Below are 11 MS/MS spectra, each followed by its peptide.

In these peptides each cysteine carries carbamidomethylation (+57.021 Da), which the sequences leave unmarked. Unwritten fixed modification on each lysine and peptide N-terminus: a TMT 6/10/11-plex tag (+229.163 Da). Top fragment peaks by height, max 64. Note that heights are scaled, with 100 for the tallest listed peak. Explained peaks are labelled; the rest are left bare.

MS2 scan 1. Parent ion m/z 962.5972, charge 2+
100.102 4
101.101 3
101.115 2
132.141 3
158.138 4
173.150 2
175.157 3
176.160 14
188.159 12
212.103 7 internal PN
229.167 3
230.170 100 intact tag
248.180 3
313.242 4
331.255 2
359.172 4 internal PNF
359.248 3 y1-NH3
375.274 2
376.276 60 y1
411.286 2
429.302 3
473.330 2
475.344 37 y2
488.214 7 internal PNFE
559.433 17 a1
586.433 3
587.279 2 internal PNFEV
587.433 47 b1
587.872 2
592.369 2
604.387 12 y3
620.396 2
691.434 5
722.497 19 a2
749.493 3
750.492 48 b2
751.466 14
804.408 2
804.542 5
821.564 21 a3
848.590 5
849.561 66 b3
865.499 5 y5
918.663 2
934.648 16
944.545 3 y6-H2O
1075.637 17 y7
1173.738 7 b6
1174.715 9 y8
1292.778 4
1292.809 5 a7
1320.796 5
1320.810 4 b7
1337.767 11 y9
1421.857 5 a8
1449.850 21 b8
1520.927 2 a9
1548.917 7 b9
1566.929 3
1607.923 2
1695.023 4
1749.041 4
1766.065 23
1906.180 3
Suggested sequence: KYVLPNFEVK
Posterior probability: 99%
Competing matches: none close
Chemical formula: C84[13C]12H153N16[15N]3O21; Intensity explained: 76%; Bonds covered: 8 of 9; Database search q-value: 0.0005; Observed mass: 1923.180 Da

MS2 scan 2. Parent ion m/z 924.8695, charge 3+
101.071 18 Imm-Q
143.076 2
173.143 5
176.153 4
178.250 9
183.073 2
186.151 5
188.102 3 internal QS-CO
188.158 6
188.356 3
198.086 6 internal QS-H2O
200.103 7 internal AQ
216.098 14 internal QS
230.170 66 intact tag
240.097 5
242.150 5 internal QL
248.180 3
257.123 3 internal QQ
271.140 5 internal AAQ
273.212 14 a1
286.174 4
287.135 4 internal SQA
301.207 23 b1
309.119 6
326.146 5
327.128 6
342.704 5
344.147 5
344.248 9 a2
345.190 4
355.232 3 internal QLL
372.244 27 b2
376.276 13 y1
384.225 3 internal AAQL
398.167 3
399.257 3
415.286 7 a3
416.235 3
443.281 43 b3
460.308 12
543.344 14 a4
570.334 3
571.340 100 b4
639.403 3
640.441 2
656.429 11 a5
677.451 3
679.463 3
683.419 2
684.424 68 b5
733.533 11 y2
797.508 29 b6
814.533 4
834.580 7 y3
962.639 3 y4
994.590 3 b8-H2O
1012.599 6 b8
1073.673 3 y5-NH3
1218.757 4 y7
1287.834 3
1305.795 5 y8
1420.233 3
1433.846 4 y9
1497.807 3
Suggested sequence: AAAQLLQSQAQQSGAQQTKK
Posterior probability: 99%
Competing matches: none close
Chemical formula: C110[13C]12H209N32[15N]3O37; Intensity explained: 81%; Bonds covered: 14 of 19; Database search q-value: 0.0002; Protein's organism: Homo sapiens; Observed mass: 2771.587 Da

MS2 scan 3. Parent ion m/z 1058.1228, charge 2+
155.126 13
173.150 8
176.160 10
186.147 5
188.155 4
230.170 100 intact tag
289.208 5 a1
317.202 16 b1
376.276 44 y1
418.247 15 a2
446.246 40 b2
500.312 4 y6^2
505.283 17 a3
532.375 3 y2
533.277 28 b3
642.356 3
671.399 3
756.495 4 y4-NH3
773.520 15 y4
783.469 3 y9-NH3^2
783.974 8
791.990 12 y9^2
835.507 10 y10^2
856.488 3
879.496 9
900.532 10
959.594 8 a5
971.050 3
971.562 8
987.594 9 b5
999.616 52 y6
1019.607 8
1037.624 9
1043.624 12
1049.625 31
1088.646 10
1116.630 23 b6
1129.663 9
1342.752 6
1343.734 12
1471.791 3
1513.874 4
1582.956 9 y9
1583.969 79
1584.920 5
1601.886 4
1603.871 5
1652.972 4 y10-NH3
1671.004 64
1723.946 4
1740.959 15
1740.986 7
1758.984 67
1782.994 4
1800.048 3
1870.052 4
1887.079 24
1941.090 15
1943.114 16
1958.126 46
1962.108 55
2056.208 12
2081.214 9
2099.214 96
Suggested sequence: SESPKEPEQLRK
Posterior probability: 99%
Competing matches: none close
Chemical formula: C84[13C]12H162N21[15N]3O28; Intensity explained: 37%; Bonds covered: 8 of 11; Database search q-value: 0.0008; Observed mass: 2114.231 Da

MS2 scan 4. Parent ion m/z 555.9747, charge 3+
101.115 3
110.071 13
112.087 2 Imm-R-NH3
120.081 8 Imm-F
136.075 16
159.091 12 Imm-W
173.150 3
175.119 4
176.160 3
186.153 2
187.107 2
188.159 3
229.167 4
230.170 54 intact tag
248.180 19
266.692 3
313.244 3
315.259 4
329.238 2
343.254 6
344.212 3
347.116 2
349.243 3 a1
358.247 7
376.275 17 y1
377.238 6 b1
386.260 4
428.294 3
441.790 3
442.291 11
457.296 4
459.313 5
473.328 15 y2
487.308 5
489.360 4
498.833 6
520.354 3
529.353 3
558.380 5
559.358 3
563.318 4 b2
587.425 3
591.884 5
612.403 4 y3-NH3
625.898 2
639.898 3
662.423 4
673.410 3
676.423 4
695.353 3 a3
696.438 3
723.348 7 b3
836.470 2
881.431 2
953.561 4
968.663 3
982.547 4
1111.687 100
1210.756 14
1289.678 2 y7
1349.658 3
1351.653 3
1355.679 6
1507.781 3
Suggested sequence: FWCWQRPK
Posterior probability: 98%
Competing matches: none close
Chemical formula: C74[13C]8H118N18[15N]2O15S; Intensity explained: 29%; Bonds covered: 5 of 7; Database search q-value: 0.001; Protein's organism: Homo sapiens; Observed mass: 1664.902 Da

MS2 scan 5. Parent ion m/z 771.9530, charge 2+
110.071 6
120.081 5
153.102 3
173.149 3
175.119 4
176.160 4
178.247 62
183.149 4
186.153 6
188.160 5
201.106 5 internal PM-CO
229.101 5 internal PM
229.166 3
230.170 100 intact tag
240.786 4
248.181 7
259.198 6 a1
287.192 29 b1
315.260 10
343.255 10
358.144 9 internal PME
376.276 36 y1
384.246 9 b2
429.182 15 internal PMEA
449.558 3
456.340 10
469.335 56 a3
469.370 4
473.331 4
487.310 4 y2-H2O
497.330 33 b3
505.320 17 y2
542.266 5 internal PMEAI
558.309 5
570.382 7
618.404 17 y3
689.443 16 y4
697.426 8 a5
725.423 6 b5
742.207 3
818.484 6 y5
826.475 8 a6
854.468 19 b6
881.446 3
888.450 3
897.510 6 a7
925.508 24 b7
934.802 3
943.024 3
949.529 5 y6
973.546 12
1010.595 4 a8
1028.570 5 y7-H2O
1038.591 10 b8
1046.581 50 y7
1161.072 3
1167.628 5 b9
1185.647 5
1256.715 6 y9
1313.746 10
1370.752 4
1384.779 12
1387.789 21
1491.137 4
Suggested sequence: GPLPMEAIEK
Posterior probability: 99%
Competing matches: none close
Chemical formula: C64[13C]8H121N13[15N]2O19S; Intensity explained: 67%; Bonds covered: 9 of 9; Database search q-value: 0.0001; Protein's organism: Homo sapiens; Observed mass: 1541.891 Da

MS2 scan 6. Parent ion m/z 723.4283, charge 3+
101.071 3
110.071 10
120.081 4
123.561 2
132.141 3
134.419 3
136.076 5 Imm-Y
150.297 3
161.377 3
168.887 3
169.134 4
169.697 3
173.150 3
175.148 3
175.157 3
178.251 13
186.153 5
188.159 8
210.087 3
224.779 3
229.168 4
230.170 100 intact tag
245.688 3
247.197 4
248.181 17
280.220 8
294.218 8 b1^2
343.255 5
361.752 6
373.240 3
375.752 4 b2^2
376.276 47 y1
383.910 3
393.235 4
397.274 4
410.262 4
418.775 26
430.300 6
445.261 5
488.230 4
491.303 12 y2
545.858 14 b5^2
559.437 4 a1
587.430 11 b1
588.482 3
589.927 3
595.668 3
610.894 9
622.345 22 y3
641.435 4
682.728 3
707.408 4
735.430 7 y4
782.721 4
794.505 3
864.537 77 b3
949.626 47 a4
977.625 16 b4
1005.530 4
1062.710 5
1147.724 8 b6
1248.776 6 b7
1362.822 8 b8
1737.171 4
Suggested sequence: KYNILGTNAIMDK
Posterior probability: 99%
Competing matches: none close
Chemical formula: C89[13C]12H169N20[15N]3O26S; Intensity explained: 63%; Bonds covered: 12 of 12; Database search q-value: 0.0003; Protein's organism: Homo sapiens; Observed mass: 2167.263 Da

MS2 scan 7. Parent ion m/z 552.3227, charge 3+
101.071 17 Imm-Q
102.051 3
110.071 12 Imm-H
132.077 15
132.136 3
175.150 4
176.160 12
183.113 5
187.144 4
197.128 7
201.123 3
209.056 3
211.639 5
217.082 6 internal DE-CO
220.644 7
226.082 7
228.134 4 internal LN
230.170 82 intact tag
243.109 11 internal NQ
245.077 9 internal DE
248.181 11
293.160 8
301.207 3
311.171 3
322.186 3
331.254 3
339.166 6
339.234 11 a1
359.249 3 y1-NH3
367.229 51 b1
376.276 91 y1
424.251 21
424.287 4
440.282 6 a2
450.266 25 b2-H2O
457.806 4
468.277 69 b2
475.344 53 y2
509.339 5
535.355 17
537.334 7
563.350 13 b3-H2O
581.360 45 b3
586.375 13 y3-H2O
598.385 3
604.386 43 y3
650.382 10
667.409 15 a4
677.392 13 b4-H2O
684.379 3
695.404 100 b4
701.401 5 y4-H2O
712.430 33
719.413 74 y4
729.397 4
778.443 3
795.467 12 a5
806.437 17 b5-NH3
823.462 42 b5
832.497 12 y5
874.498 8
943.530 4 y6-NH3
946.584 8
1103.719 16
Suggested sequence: HTLNQIDEVK
Posterior probability: 99%
Competing matches: none close
Chemical formula: C67[13C]8H125N17[15N]2O22; Intensity explained: 77%; Bonds covered: 9 of 9; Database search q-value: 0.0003; Protein's organism: Homo sapiens; Observed mass: 1653.946 Da

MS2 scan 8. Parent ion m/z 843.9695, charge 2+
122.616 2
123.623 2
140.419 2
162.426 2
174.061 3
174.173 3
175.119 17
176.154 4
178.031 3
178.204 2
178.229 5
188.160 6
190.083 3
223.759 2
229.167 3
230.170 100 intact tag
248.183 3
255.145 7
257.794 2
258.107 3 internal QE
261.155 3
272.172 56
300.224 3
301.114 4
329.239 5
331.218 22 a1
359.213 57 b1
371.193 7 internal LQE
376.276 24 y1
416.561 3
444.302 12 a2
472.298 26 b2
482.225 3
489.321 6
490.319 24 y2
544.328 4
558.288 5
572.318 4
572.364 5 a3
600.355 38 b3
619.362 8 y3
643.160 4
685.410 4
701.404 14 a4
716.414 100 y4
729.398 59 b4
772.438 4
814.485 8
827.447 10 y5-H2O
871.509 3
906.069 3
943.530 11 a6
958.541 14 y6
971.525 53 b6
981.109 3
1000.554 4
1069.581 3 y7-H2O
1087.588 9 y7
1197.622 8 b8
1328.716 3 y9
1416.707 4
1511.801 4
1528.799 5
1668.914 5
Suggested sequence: ELQELEPENK
Posterior probability: 99%
Competing matches: none close
Chemical formula: C68[13C]8H125N15[15N]2O25; Intensity explained: 74%; Bonds covered: 8 of 9; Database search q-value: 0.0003; Protein's organism: Homo sapiens; Observed mass: 1685.924 Da

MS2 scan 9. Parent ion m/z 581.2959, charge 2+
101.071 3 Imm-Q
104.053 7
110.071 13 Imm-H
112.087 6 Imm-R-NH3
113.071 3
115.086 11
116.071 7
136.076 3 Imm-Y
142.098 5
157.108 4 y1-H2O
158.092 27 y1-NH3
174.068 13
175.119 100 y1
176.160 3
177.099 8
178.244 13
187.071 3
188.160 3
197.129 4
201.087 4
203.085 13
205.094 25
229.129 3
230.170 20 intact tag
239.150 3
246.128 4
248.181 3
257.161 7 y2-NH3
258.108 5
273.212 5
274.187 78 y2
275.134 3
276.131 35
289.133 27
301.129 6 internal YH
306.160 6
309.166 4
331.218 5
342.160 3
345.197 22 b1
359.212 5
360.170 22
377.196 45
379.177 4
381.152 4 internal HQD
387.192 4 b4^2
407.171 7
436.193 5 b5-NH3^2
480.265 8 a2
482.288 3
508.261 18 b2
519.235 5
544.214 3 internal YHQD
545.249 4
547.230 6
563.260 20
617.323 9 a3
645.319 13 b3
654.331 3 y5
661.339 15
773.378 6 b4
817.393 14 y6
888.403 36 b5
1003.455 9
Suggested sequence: DYHQDVR
Posterior probability: 99%
Competing matches: none close
Chemical formula: C47[13C]4H77N14[15N]O16; Intensity explained: 52%; Bonds covered: 6 of 6; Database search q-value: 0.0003; Protein's organism: Homo sapiens; Observed mass: 1160.577 Da

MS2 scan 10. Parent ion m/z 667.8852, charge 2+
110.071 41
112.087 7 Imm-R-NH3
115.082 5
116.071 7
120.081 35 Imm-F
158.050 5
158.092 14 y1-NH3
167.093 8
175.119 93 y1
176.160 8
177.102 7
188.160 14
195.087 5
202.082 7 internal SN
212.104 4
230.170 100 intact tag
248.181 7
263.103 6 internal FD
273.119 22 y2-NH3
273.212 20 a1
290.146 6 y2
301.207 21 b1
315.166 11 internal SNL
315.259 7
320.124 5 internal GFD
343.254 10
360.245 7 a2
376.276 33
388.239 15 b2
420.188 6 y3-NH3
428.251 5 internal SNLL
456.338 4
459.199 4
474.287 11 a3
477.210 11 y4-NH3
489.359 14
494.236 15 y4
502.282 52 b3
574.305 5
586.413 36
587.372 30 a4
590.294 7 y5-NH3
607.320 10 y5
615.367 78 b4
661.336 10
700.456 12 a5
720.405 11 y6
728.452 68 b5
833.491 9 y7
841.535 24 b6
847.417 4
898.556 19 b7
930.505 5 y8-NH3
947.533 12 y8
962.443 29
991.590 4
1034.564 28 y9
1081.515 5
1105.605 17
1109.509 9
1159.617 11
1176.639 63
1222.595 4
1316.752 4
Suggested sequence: ASNLLLGFDR
Posterior probability: 99%
Competing matches: none close
Chemical formula: C57[13C]4H100N15[15N]O17; Intensity explained: 67%; Bonds covered: 9 of 9; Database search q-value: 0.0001; Protein's organism: Homo sapiens; Observed mass: 1333.756 Da

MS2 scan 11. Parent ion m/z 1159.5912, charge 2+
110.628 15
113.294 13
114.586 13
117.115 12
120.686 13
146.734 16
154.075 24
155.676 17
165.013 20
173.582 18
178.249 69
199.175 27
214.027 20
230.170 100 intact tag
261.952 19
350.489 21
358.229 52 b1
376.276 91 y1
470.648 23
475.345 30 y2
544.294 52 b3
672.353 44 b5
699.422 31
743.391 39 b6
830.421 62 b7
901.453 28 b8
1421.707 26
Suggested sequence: QADGAASAPTEEEEEVVK
Posterior probability: 90%
Competing matches: none close
Chemical formula: C92[13C]8H162N22[15N]2O38; Intensity explained: 56%; Bonds covered: 8 of 17; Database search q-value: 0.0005; Protein's organism: Homo sapiens; Observed mass: 2317.168 Da

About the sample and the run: The sample comes from Homo sapiens. Proteins were subjected to digestion with trypsin. MS instrument: Q Exactive.